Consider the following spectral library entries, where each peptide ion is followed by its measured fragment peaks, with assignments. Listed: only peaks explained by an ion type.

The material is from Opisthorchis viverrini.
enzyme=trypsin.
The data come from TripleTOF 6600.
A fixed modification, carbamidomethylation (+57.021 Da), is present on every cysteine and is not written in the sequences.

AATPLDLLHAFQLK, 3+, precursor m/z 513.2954
[115.084,90] <a2>
[147.113,67] <y1>
[244.126,334] <b3>
[439.254,87] <int. PLDL>
[465.932,265] <y12+++>
[507.295,607] <precursor-H2O+++>
[507.609,90] <precursor-NH3+++>
[542.805,157] <y9++>
[599.346,180] <y10++>
[606.357,321] <y5>
[639.361,35] <y11-NH3++>
[647.875,1000] <y11++>
[689.384,67] <y12-H2O++>
[724.912,67] <y13-H2O++>
[743.410,144] <y6>
[969.578,71] <y8>
[1276.725,119] <y11-H2O>
How sure: near certain